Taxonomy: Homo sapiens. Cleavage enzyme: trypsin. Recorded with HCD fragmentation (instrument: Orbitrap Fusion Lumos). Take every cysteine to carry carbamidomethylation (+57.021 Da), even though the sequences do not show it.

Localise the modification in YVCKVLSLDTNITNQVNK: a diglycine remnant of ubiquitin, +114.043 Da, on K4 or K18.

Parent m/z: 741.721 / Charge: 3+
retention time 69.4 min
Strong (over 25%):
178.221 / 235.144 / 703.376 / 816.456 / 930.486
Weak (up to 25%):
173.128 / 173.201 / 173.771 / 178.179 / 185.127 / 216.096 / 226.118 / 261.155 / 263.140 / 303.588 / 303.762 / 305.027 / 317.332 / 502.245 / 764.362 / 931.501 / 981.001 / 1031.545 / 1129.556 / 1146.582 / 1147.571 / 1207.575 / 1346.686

Take y6+ at 703.376, y7+ at 816.456 and y12+ at 1346.686: this evidence fits K4 and not K18. The peptide is YVCK[GG]VLSLDTNITNQVNK, with the modification on K4.

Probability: 0.99
Assignments:
261.155: y2+
703.376: y6+
816.456: y7+
930.486: y8+
1031.545: y9+
1146.582: y10+
1346.686: y12+
981.001: y16++
263.140: b2+
764.362: b5+
1129.556: y10-NH3+
235.144: a2+
216.096: int TN
502.245: int VCK[GG]